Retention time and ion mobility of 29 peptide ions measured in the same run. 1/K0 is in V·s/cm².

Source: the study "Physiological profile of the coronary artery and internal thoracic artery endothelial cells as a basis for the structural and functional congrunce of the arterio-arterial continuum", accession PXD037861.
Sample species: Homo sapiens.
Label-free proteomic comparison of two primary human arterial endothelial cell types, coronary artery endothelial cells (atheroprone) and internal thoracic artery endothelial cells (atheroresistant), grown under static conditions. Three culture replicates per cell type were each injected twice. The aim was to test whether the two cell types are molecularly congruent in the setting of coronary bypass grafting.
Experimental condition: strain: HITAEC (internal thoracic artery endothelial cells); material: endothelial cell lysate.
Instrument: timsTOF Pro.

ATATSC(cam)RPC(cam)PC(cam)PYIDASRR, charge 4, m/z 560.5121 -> 1/K0 0.857, RT 13.5 min
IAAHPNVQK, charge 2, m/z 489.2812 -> 1/K0 0.860, RT 7.1 min
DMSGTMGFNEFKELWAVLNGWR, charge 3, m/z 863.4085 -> 1/K0 1.104, RT 47.2 min
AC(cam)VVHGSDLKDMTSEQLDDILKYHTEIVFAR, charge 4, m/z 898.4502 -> 1/K0 1.098, RT 36.5 min
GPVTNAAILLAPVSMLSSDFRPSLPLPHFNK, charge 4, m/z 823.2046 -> 1/K0 1.031, RT 46.6 min
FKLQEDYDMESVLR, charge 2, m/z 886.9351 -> 1/K0 1.129, RT 28.7 min
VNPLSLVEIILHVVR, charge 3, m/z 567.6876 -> 1/K0 0.900, RT 47.4 min
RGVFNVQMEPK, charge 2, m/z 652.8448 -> 1/K0 0.992, RT 17.8 min
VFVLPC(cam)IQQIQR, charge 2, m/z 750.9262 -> 1/K0 1.042, RT 33.3 min
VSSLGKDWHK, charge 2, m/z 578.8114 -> 1/K0 0.919, RT 9.5 min
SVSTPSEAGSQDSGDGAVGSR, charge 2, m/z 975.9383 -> 1/K0 1.105, RT 10.5 min
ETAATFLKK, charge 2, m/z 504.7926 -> 1/K0 0.867, RT 12.4 min
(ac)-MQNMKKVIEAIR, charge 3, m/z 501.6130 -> 1/K0 0.868, RT 30.0 min
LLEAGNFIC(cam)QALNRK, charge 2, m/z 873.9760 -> 1/K0 1.178, RT 31.8 min
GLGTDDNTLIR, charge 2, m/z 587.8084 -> 1/K0 0.931, RT 17.8 min
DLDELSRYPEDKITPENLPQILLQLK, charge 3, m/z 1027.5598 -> 1/K0 1.117, RT 43.5 min
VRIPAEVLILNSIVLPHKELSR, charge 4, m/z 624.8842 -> 1/K0 0.909, RT 38.1 min
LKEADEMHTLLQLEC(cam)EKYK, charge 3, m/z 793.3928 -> 1/K0 1.053, RT 27.2 min
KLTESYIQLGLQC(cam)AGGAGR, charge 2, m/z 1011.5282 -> 1/K0 1.192, RT 27.0 min
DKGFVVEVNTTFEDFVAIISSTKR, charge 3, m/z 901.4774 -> 1/K0 1.113, RT 47.0 min
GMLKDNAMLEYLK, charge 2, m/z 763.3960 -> 1/K0 1.075, RT 28.3 min
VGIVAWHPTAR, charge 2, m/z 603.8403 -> 1/K0 0.961, RT 19.5 min
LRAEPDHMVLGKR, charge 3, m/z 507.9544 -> 1/K0 0.880, RT 11.2 min
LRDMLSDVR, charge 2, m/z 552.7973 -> 1/K0 0.926, RT 16.3 min
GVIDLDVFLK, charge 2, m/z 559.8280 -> 1/K0 0.901, RT 38.6 min
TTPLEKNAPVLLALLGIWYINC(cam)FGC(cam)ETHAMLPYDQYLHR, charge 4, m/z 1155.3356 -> 1/K0 1.229, RT 47.2 min
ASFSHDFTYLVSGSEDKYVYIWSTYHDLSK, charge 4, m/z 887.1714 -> 1/K0 1.087, RT 39.6 min
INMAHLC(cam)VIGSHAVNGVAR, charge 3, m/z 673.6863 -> 1/K0 1.002, RT 23.2 min
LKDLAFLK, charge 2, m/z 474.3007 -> 1/K0 0.862, RT 21.4 min